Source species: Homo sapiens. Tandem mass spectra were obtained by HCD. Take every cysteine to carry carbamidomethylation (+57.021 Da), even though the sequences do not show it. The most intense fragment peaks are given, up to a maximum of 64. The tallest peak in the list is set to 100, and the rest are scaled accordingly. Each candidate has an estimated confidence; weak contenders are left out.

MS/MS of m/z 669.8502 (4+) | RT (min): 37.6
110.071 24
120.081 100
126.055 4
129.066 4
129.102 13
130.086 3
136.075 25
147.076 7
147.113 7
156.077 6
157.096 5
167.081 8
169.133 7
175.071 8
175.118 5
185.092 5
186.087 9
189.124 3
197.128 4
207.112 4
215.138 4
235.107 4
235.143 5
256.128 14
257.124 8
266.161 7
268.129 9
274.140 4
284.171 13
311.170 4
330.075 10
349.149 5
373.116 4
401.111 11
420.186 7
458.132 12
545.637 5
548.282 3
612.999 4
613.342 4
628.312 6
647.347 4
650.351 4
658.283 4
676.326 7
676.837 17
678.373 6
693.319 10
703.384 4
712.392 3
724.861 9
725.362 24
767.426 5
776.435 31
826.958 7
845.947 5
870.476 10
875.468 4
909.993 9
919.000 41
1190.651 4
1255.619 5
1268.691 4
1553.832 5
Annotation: 147.11: y1, 284.17: y2, 548.28: y4, 647.35: y5, 875.47: y7, 678.37: y11²⁺, 776.44: y13²⁺, 826.96: y14²⁺, 870.48: y15²⁺, 919.00: y16²⁺, 613.00: y16³⁺, 175.07: b2, 274.14: b3, 693.32: b7, 129.10: y1-H2O, 130.09: y1-NH3, 266.16: y2-H2O, 767.43: y13-H2O²⁺, 909.99: y16-H2O²⁺, 256.13: b3-H2O, 147.08: a2, 157.10: PS-CO internal, 167.08: PS-H2O internal, 169.13: PV-CO internal, 185.09: PS internal, 186.09: AN internal, 197.13: PV internal, 207.11: YA-CO internal, 235.11: YA internal, 257.12: ANA internal, 311.17: PVN internal, 349.15: YAN internal, 420.19: YANA internal, 110.07: H immonium, 120.08: F immonium, 136.08: Y immonium
Putative IDs: {"SSVYANAFPSTPVNPLRLDVTYHK": "99%"}
Mods: none | Elemental formula: C122H186N32O36 | Precursor error: +0.4 ppm | Explained intensity: 70% | Bonds covered: 13 of 23 | Source protein: Maltase-glucoamylase (MGAM, O43451) | Observed mass: 2675.372 Da | Residues whose order the peaks leave open: Y4-A7, P12-V13, N14-R17, L18-D19, T21-Y22